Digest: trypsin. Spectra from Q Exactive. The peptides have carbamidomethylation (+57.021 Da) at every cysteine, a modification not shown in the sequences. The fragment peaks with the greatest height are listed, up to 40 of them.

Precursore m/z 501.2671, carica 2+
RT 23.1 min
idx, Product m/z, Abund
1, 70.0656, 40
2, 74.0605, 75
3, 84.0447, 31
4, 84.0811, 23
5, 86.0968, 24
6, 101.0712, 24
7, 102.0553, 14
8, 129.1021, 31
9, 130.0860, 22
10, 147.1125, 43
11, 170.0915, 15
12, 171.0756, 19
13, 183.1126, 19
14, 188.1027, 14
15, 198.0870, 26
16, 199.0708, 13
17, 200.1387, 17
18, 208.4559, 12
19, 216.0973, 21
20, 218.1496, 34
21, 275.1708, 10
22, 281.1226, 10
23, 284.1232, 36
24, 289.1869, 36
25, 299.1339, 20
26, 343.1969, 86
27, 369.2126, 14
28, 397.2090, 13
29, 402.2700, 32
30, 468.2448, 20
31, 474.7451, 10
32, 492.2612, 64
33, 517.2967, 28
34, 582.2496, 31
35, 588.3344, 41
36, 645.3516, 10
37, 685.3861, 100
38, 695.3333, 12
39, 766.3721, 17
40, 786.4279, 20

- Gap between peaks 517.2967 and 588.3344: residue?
  They sit 71.0377 apart, and that matches alanine (A) (residue mass 71.0371).

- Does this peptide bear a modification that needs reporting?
  The answer is no.

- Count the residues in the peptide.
  It contains 10 residues.

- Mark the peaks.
  147.1125  y_1 +K
218.1496  y_2 +A
289.1869  y_3 +A
402.2700  y_4 +I
517.2967  y_5 +D
588.3344  y_6 +A
685.3861  y_7 +P
343.1969  y_7^2+
786.4279  y_8 +T
216.0973  b_2 +QS
129.1021  y_1-18
130.0860  y_1-17
200.1387  y_2-18
198.0870  b_2-18
199.0708  b_2-17
299.1339  b_3-18
582.2496  b_6-18
695.3333  b_7-18
766.3721  b_8-18
101.0712  a_1
188.1027  a_2
492.2612  prec-18^2+
284.1232  int. PAD
397.2090  int. PADI
468.2448  int. PADIA
70.0656  P immonium
74.0605  T immonium
84.0447  Q-17 immonium
84.0811  K-17 immonium
86.0968  L/I immonium

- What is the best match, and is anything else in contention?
  #1 QSTPADIAAK (0.99)

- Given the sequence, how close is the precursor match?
  +0.7 ppm, based on a calculated m/z of 501.2667.

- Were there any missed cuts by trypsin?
  No, none.

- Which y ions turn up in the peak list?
  y1, y2, y3, y4, y5, y6, y7 and y8.